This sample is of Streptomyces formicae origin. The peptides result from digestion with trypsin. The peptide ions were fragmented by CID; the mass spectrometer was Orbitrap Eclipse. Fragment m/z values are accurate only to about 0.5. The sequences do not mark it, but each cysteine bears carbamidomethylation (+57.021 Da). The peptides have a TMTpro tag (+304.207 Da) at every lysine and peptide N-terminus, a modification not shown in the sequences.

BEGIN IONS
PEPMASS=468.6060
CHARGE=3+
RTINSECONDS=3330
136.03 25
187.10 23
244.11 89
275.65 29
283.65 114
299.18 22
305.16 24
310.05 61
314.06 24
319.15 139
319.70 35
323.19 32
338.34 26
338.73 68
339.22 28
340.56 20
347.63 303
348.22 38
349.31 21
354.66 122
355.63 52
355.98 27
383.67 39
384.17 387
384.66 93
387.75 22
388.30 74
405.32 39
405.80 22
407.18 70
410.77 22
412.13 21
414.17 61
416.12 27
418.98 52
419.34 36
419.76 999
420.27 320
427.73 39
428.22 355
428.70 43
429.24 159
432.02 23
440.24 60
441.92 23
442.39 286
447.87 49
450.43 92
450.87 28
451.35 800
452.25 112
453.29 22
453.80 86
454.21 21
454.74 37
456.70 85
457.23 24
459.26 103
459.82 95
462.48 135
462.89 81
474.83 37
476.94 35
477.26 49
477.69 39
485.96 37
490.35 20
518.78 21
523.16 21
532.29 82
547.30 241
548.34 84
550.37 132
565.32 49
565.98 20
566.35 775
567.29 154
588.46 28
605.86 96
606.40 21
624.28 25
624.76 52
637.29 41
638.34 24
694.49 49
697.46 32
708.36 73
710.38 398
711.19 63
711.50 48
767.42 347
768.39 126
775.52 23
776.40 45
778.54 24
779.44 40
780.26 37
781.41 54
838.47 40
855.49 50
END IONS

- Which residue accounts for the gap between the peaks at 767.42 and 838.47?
  Here the gap is 71.05, a match for alanine (A) with its residue mass of 71.04.

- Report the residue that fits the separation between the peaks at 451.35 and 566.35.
  The separation is 115.00, consistent with aspartate (D) at residue mass 115.03.

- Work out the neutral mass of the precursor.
  1402.796 Da, the result of (m/z minus 1.00728) times 3.

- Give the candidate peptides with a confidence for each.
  {"EIYGADK": "99%"}

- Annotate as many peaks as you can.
  419.76 b5(2+); 451.35 y1; 566.35 y2; 710.38 b3; 384.17 b4(2+); 767.42 b4; 347.63 y4(2+); 547.30 b2; 567.29 y2 M+1; 319.15 y3(2+); 768.39 b4 M+1; 283.65 y2(2+); 452.25 y1 M+1; 462.89 precursor-H2O(3+); 711.19 b3 M+1; 694.49 y4; 637.29 y3; 838.47 b5; 136.03 immonium Y

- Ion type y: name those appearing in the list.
  y1, y2, y3 and y4.

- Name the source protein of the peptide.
  Dihydrolipoyl dehydrogenase (KY5_2165, A0A291Q6R6), residues 363 to 369.

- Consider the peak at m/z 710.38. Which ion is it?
  The ion b3 gives the peak at m/z 710.38; it corresponds to the first 3 residues (EIY), charge 1+.